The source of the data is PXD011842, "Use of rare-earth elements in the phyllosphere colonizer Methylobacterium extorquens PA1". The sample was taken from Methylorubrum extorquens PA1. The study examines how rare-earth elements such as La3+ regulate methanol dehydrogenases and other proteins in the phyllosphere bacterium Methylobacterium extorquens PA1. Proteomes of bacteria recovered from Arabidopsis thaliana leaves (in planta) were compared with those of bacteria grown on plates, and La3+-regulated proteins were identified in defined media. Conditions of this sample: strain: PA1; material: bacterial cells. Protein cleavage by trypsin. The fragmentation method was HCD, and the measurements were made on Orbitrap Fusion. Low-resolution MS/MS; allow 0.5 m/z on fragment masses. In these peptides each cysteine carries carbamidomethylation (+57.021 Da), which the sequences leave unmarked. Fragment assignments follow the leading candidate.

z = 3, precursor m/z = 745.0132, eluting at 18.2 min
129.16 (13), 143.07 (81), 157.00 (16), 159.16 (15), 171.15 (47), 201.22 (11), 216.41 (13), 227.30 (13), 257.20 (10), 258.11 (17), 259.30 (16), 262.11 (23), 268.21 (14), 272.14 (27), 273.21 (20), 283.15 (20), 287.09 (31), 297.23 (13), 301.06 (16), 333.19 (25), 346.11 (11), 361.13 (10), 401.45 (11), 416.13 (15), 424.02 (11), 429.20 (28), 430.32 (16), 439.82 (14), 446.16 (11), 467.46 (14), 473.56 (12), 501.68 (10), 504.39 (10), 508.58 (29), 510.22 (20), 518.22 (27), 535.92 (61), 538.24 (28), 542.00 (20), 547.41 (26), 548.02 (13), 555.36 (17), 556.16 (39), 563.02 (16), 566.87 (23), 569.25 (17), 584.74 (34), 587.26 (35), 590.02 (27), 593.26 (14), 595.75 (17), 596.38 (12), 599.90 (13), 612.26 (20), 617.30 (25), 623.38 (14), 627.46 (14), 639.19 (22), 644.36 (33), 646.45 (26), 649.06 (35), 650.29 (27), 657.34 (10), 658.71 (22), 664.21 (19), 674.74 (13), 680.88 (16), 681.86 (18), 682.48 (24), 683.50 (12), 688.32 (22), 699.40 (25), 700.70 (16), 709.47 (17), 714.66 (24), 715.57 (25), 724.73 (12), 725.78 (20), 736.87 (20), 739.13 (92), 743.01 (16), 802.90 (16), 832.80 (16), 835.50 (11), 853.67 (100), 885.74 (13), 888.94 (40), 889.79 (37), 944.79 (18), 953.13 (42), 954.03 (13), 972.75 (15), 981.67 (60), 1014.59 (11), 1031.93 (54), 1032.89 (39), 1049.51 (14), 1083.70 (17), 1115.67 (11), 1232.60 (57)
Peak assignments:
  129.16 y(1)-H2O
  143.07 a(2)
  171.15 b(2)
  262.11 y(2)
  272.14 b(3)
  333.19 y(3)
  535.92 y(15)^3+
  593.26 b(13)^2+ or y(17)^3+
  680.88 y(13)^2+
  739.13 p-H2O^3+
  802.90 y(15)^2+
  853.67 y(16)^2+
  888.94 y(17)^2+
  953.13 y(19)^2+
  981.67 y(20)^2+
  1031.93 y(21)^2+
  1232.60 y(12)
First choice: AVTGGAATDEKPSESNNEAAADK
Estimated probability: 99%
PTMs: none
Formula: C89H145N27O40
Matched intensity: 33%
Bond coverage: 10 of 22
Source protein: Trigger factor (tig, A9W5F4)
Protein positions: 453-475
Peptide ends: one end was not made by the enzyme
Order not shown by the fragments: A1-V2, G5-A6, D9-E10, P12-A20, D22-K23